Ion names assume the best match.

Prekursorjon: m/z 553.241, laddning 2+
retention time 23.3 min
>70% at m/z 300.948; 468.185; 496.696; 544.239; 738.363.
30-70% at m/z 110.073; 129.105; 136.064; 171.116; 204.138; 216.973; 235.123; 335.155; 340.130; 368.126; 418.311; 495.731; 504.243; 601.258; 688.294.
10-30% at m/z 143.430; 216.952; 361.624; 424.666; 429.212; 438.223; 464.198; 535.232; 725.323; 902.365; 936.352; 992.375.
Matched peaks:
ion	m/z
imm(H)	110.073
b2	171.116
y2	335.155
y6(2+)	424.666
y3	464.198
y7(2+)	468.185
y8(2+)	496.696
precursor-H2O(2+)	544.239
y4	601.258
y5	688.294
y8	992.375
Likeliest peptide: LGSC(+57.02)SHEC(+57.02)R 99%
Elemental formula: C41H68N16O16S2 | Matched intensity: 39% | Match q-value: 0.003

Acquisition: Digestion was done with trypsin. For these measurements the instrument was Q Exactive HF-X and fragmentation was done by HCD.